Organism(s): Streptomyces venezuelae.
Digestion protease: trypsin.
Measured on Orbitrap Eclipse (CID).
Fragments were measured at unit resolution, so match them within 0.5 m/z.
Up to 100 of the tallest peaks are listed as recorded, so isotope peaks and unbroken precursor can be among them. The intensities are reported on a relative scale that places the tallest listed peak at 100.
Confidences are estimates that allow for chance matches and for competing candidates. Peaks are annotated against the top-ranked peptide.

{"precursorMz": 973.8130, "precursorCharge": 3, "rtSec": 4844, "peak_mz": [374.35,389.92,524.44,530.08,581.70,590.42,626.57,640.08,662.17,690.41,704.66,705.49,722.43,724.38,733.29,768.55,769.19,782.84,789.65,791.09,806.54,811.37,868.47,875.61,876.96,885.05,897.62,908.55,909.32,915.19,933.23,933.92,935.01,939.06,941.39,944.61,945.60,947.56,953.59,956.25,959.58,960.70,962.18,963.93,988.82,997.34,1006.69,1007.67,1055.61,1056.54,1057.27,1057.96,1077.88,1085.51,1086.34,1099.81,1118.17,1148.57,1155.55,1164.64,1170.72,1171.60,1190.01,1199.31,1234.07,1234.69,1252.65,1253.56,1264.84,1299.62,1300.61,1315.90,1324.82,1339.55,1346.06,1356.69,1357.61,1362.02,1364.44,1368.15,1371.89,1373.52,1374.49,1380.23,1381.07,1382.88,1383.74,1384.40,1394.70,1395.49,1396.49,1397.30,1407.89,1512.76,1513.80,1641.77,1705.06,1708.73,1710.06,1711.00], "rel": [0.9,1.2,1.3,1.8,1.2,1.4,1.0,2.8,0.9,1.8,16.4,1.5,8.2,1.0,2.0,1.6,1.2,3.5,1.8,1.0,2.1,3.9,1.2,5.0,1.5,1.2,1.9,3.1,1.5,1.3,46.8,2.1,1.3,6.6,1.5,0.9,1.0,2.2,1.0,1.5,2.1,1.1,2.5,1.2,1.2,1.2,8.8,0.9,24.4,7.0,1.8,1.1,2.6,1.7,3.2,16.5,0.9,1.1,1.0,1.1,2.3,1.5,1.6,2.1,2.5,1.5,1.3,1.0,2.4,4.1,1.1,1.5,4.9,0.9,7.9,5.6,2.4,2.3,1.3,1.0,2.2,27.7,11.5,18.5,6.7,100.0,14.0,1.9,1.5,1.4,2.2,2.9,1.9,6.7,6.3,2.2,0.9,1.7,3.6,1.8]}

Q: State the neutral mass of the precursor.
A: Neutral mass = 3 × (m/z − 1.00728) = 2918.417 Da.

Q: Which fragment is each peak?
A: 933.23: b16++ | 1373.52: b23++ | 1055.61: y8 | 1099.81: b18++ | 704.66: b11++ | 1006.69: b17++ | 722.43: y6 | 1056.54: y8 M+1 | 1512.76: y13 | 1513.80: y13 M+1 | 1356.69: y11 | 1299.62: y10 | 908.55: y7 | 640.08: b10++ | 1234.07: b21++ | 1357.61: y11 M+1 | 1264.84: y23++ | 1170.72: y9 | 1641.77: y14 | 806.54: b6 | 1171.60: y9 M+1 | 1300.61: y10 M+1

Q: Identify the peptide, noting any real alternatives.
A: (+304.21)-SGGSGRPYLVEGVGEDFWPTAYDR
Confidence in the match: 0.99

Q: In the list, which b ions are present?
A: b6, b10, b11, b16, b17, b18, b21 and b23.

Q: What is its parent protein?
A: Cystathionine beta-synthase (DEJ47_15405, A0A5P2BC50), residues 214 to 237; number of other genes with the same peptide: 4.